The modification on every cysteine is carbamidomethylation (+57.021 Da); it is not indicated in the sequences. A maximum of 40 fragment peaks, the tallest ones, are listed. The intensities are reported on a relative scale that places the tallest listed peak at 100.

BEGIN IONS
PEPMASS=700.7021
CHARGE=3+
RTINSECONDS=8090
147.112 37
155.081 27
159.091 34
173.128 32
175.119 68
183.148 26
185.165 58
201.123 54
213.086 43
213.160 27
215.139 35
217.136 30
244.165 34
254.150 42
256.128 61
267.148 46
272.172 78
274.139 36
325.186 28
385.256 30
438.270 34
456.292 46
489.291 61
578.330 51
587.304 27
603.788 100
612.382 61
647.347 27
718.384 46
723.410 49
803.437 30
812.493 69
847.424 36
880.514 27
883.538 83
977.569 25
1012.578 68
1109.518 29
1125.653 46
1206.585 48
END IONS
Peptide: [Acetyl]-GDQSSGKSSVLEALSGVALPR
Confidence in the match: 90%
Formula: C88H150N26O33
Share of listed intensity explained: 36%
Bonds covered: 9 of 20
Observed mass: 2099.084 Da
Fragment assignments: 175.12: y1, 256.13: int SSV-H2O, 272.17: y2, 274.14: int SSV, 385.26: y3, 456.29: y4, 612.38: y6, 812.49: y8, 883.54: y9, 1012.58: y10, 1125.65: y11

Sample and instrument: The material is from Homo sapiens. Conditions of this sample: material: colon mucosal biopsy (sigmoid colon); clinical group: healthy; treatment: formalin-fixed paraffin-embedded; time: 0 min before stabilization; method: label-free nanoLC-MS/MS, Q Exactive Plus, positive HCD. The technique used to fragment the peptides was HCD.